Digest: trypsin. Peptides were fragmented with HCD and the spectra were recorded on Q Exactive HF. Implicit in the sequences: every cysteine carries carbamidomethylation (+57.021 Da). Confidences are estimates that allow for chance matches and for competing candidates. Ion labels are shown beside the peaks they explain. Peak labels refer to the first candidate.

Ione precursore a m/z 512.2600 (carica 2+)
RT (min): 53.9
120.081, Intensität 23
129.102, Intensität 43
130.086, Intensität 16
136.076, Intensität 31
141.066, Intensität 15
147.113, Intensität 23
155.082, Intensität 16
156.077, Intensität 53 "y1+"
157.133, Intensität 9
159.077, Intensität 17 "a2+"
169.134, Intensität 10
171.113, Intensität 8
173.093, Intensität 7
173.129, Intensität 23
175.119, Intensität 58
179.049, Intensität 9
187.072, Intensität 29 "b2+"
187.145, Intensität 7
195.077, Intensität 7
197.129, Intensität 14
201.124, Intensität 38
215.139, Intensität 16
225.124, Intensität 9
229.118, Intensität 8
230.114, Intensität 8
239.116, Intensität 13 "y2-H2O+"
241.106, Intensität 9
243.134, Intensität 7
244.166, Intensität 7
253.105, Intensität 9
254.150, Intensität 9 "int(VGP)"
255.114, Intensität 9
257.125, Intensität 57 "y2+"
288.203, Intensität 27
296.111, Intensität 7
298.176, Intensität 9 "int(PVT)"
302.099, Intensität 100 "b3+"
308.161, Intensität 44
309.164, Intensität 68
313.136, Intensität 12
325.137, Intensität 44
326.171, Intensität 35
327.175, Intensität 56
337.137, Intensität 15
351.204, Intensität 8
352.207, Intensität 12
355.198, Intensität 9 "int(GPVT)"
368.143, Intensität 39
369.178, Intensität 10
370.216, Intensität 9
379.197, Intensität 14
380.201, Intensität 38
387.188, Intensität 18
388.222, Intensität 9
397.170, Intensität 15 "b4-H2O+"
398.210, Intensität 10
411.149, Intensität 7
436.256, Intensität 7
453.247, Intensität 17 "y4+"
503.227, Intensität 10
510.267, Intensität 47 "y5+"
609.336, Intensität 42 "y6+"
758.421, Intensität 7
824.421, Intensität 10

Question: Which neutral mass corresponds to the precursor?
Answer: Multiplying (m/z − 1.00728) by 2 gives a neutral mass of 1022.505 Da.

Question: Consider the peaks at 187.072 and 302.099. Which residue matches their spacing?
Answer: Observed 115.027, residue mass 115.027, matched to aspartate (D).

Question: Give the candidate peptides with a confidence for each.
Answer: ADDIVGPVTH, probability 99%